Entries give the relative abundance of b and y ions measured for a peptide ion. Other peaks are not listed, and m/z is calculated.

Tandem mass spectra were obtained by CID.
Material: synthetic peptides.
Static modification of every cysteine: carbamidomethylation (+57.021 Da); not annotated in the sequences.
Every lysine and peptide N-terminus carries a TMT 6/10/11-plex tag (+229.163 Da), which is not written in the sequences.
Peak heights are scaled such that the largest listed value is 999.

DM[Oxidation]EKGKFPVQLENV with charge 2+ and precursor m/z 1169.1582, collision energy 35
345.197 107 b1
474.256 32 y4
492.233 11 b2
602.314 43 y5
621.275 54 b3
651.885 11 y9++
680.395 11 y10++
701.383 32 y6
770.444 204 b7++
798.436 236 y7
818.970 75 b8++
859.024 301 y11++
868.505 483 b9++
923.546 107 y12++
932.534 462 b10++
945.504 140 y8
978.533 118 b4
989.076 398 b11++
997.063 601 y13++
1035.554 140 b5
1053.597 580 b12++
1110.619 999 b13++
1302.762 54 y9
1359.783 172 y10
1392.812 161 b6
1539.881 290 b7
1717.041 86 y11
1736.002 43 b9
1846.084 21 y12
1993.119 54 y13

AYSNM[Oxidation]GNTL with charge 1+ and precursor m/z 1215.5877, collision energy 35
464.271 280 b2
551.303 230 b3
665.346 549 b4
752.324 50 y7
812.381 250 b5
869.402 110 b6
915.388 190 y8
983.445 589 b7
1084.493 999 b8

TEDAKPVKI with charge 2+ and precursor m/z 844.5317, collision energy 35
331.218 50 b1
460.260 120 b2
489.360 160 y2
502.295 30 b5++
521.873 50 y5++
557.392 999 y6++
575.287 859 b3
588.428 20 y3
600.355 130 b7++
614.905 150 y7++
646.325 110 b4
679.426 60 y8++
685.481 809 y4
778.984 999 b8++
1003.582 569 b5
1042.739 140 y5
1113.776 739 y6
1199.704 120 b7
1228.803 120 y7
1357.846 50 y8

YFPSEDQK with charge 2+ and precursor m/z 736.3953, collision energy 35
376.276 120 y1
393.234 509 b1
466.748 30 y6++
504.334 999 y2
540.302 689 b2
619.361 150 y3
637.355 20 b3
724.387 70 b4
748.404 40 y4
835.436 90 y5
853.429 130 b5
932.489 969 y6
968.456 989 b6
1079.557 380 y7
1096.515 50 b7